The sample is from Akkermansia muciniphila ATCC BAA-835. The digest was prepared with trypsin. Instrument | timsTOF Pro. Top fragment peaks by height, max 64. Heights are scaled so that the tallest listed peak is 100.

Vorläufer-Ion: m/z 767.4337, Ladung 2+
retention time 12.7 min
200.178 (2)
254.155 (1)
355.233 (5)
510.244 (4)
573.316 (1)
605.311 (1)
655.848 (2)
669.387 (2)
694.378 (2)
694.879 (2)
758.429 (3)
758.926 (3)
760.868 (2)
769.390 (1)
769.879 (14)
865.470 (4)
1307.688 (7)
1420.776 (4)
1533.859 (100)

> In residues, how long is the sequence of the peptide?
It contains 13 residues.

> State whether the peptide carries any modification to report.
None to report.

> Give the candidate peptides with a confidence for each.
LIQEGKPEHLLEK, probability 99%

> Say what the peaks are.
355.233 = b3 | 573.316 = b10++ | 669.387 = b6 | 694.378 = b12++ | 694.879 = b12++ isotope | 758.429 = parent-H2O++ | 758.926 = parent-NH3++ | 865.470 = y7 | 1307.688 = y11 | 1420.776 = y12 | 1533.859 = parent

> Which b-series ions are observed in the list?
b3, b6, b10 and b12.

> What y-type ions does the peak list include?
y7, y11 and y12.